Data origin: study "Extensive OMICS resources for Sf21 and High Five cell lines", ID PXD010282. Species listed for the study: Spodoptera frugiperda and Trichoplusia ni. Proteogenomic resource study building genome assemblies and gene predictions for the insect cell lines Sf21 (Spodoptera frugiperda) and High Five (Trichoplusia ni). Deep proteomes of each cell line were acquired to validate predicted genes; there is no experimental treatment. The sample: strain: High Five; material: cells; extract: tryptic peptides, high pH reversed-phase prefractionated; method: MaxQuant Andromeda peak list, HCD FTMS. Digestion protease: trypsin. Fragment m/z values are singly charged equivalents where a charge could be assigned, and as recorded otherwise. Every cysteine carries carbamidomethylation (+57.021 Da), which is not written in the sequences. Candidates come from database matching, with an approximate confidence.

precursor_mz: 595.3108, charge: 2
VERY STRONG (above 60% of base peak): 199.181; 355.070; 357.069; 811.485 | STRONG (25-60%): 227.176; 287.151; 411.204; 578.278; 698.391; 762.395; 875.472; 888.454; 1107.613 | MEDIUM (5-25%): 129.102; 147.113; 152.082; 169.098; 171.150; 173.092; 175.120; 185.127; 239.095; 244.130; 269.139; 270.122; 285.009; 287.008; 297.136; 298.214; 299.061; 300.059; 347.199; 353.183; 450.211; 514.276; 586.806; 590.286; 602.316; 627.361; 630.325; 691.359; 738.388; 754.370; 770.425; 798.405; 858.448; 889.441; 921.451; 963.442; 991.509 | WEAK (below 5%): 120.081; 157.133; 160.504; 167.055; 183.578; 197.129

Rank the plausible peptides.
1. QWIALQQM(ox)R - 0.99

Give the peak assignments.
811.49,y7-CH4SO
762.40,y6
875.47,y7
411.20,b3-NH3
578.28,y4
287.15,a2
691.36,y5
297.14,b2-H2O
627.36,y5-CH4SO
298.21,int. IAL
450.21,y3
586.81,p-NH3^2
514.28,y4-CH4SO
858.45,y7-NH3
175.12,y1

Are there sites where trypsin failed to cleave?
No missed sites.

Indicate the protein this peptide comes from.
SFRICE_002854 (SFRICE_002854, A0A2H1WYE1, Spodoptera frugiperda), residues 499 to 507; it is shared, with other genes numbering 2.